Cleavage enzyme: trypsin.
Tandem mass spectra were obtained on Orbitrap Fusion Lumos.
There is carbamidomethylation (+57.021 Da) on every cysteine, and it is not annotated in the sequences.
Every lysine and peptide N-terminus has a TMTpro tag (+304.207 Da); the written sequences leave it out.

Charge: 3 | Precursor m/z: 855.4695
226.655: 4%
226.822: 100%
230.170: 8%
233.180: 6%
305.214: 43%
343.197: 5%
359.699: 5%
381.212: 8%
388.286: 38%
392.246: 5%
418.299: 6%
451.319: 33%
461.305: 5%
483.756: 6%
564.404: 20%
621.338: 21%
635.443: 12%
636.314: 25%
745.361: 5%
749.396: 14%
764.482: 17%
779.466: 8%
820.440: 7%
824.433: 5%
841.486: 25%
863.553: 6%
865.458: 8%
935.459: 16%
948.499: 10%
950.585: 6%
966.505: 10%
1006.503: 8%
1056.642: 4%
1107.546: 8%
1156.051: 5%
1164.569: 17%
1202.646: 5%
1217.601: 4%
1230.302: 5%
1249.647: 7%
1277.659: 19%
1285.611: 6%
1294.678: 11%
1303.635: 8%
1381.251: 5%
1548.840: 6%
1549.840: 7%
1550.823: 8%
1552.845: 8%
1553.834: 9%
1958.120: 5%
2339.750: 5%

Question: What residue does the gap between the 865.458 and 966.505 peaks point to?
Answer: A residue mass of 101.048, that of threonine (T), matches the observed gap of 101.047.

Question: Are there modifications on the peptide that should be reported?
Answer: No, none to report.

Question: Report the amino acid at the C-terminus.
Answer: That is lysine (K).

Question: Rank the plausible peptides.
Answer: MNAPFTYSSPTLSVEALK 99%

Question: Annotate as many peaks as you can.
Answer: 305.214 intact tag; 451.319 y1; 564.404 y2; 621.338 b3; 635.443 y3; 764.482 y4; 863.553 y5; 865.458 b5; 948.499 b6-H2O; 950.585 y6; 966.505 b6; 1285.611 b9-H2O; 1303.635 b9

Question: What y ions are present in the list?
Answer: y1, y2, y3, y4, y5 and y6.

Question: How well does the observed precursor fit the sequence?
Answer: The calculated m/z is 855.4690, so the error is +0.5 ppm.